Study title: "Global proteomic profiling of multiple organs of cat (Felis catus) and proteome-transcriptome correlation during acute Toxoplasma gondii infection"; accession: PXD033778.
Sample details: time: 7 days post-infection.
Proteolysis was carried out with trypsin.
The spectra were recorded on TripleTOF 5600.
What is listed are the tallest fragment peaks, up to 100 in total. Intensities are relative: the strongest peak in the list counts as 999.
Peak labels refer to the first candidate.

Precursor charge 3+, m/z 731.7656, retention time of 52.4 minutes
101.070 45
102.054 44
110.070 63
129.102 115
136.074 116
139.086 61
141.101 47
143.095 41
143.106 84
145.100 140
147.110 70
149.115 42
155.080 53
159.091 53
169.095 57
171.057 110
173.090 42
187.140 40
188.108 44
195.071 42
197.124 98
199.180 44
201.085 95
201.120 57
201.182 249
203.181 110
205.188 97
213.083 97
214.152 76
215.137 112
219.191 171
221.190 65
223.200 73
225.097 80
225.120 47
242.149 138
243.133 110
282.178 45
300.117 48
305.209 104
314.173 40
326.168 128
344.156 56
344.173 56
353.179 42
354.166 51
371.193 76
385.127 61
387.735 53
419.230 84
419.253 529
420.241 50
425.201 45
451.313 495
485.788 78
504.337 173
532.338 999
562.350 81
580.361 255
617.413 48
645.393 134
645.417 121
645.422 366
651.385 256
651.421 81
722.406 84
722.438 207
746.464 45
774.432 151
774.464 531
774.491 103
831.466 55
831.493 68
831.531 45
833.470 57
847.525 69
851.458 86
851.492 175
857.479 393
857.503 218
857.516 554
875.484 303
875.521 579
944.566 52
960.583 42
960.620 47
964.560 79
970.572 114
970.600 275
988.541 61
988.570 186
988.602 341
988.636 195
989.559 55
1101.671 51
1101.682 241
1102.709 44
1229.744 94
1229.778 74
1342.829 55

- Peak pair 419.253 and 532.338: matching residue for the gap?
  A gap of 113.085 fits leucine or isoleucine (L/I), residue mass 113.084.

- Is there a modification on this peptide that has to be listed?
  Reportable modification: yes; an iTRAQ 8-plex tag on the N-terminus and an iTRAQ 8-plex tag on K14.

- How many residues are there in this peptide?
  Residue count: 14.

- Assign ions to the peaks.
  532.338: b2; 875.521: b5; 774.464: b4; 419.253: b1; 451.313: y1; 645.422: b3; 988.602: b6; 970.600: b6-H2O; 651.385: y3; 580.361: y2; 1101.682: b7; 857.503: b5-H2O; 722.438: y4; 851.492: y5; 504.337: a2; 242.149: internal LQ; 215.137: internal TL; 243.133: internal LE; 201.085: internal EA; 1229.744: b8; 562.350: y2-H2O; 964.560: y6; 371.193: internal QIE; 831.493: y12++; 833.470: y5-H2O; 1342.829: b9; 101.070: imm(Q); 102.054: imm(E); 353.179: internal QIE-H2O; 314.173: internal IEA

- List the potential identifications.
  (+304.21)-NILETLLQIEAAEK(+304.21) (confident)

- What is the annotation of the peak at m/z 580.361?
  Assignment for m/z 580.361: y2, i.e. the last 2 residues (EK), charge 1+.